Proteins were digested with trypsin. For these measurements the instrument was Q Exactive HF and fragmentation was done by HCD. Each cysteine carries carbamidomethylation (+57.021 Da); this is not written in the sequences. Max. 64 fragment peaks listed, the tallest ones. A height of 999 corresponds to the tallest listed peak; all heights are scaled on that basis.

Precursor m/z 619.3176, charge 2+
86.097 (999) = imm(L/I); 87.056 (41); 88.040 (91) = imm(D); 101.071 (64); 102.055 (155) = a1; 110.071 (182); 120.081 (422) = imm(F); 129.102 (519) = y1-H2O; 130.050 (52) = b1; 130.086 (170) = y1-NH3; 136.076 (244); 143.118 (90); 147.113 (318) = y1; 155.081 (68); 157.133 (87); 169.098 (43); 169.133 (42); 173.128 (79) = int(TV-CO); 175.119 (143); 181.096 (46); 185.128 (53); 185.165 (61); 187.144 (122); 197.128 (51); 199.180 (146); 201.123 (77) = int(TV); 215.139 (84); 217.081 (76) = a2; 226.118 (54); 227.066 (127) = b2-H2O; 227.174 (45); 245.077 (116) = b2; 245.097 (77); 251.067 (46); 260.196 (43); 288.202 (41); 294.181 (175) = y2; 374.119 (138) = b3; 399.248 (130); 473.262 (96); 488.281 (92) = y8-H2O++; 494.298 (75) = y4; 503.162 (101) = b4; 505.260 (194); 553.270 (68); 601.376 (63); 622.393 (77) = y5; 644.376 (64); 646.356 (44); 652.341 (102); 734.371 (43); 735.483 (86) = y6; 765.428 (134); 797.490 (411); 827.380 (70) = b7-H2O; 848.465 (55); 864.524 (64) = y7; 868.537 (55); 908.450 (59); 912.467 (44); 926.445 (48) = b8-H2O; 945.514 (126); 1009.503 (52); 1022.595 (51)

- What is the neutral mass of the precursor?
  Neutral mass: 1236.621 Da; formula: (m/z − 1.00728) × 2.

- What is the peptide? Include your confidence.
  {"(ac)-SDEELKTVFK": "very strong"}

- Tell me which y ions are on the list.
  y1, y2, y4, y5, y6 and y7.

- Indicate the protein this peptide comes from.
  Tubulin polymerization-promoting protein family member 3 (pdam_00015418, A0A3M6TDR5, Pocillopora damicornis), residues 2 to 11.

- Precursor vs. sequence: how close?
  Calculated m/z 619.3192 implies an error of -2.5 ppm.

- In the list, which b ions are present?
  b1, b2, b3 and b4.